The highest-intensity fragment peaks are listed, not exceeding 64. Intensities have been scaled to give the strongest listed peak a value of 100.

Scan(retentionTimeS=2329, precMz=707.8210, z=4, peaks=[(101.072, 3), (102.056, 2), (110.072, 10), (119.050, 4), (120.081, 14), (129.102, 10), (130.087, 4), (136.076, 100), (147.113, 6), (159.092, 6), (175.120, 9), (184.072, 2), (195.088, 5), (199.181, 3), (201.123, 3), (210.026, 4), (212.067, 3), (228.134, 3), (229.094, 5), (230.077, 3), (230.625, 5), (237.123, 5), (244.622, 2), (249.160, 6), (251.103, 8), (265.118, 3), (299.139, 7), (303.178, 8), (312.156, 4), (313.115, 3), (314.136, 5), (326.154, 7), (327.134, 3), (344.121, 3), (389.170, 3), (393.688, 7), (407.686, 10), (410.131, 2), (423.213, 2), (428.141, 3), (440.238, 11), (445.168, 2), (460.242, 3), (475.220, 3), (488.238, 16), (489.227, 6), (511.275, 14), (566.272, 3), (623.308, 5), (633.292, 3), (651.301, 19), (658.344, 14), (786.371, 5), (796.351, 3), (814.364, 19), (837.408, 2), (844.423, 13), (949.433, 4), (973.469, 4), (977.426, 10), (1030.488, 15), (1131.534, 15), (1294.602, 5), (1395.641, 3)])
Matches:
- HGHGVYYYINNDTYTGEWFAHQR (0.99)
Modifications: none
Calculated monoisotopic mass: 2827.2528 Da
Error: +0.8 ppm
Backbone bonds with an ion: 17 of 22
Neutral mass: 2827.255 Da
Fragment matches: 101.072 (imm Q) | 102.056 (imm E) | 110.072 (imm H) | 120.081 (imm F) | 136.076 (imm Y) | 159.092 (imm W) | 175.120 (y1) | 195.088 (b2) | 228.134 (internal IN) | 229.094 (internal NN) | 230.077 (internal ND) | 237.123 (internal TY-CO) | 244.622 (b5^2) | 265.118 (internal TY) | 299.139 (internal YY-CO) | 303.178 (y2) | 314.136 (b3-H2O) | 326.154 (b6^2) | 327.134 (internal YY) | 344.121 (internal NND) | 389.170 (b4) | 407.686 (b7^2) | 423.213 (y3-NH3) | 440.238 (y3) | 445.168 (internal NNDT) | 460.242 (a5) | 488.238 (b5) | 511.275 (y4) | 566.272 (y9^2) | 623.308 (a6) | 633.292 (b6-H2O) | 651.301 (b6) | 658.344 (y5) | 786.371 (a7) | 796.351 (b7-H2O) | 814.364 (b7) | 844.423 (y6) | 949.433 (a8) | 973.469 (y7) | 977.426 (b8) | 1030.488 (y8) | 1131.534 (y9) | 1294.602 (y10) | 1395.641 (y11)

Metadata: Sample species: Homo sapiens. Sample conditions: material: ejaculated spermatozoa. Protein cleavage by trypsin. Ion dissociation was performed by HCD.